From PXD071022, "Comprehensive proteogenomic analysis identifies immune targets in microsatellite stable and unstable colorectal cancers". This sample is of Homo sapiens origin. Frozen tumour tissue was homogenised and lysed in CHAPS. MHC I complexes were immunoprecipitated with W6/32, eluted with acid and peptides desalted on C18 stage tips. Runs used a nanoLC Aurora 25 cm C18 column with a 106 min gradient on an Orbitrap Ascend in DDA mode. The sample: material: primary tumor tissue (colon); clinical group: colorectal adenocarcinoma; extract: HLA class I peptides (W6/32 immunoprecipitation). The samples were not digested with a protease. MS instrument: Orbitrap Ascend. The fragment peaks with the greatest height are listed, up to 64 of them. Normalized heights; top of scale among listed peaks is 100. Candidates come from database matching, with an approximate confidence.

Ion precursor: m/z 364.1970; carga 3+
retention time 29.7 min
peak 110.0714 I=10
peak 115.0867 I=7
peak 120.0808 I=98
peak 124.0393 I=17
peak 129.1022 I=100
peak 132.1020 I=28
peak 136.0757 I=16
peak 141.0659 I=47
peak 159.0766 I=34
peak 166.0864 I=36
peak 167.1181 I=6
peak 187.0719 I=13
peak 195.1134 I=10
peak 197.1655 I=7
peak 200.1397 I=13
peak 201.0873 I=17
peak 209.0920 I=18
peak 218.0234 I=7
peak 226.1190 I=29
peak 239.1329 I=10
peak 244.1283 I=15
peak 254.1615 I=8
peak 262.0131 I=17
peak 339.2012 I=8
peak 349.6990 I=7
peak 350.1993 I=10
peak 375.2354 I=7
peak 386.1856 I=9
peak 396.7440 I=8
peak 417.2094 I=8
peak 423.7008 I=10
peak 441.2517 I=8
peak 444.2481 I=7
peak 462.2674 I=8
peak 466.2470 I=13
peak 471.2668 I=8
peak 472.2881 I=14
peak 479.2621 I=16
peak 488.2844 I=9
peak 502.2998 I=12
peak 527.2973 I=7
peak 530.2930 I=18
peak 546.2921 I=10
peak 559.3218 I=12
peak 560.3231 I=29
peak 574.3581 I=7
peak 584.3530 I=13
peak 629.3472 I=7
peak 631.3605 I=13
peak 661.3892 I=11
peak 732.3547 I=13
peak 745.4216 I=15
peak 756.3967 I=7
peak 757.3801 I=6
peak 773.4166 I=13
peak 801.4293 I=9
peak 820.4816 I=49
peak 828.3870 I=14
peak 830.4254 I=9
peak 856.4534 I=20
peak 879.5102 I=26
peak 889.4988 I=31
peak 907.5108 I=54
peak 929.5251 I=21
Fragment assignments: y1 132.1020; y5 574.3581; y6 661.3892; b2 187.0719; b7 732.3547; b8(2+) 423.7008; y8-NH3(2+) 444.2481; b8-H2O 828.3870; a2 159.0766
Best hit: GEDKSSKNLL 0.90
PTMs: none; Precursor error: +2.4 ppm; Explained intensity: 12%; Cleavages seen: 6 of 9; Source protein: SUN domain-containing ossification factor (SUCO, Q9UBS9); Protein's organism: Homo sapiens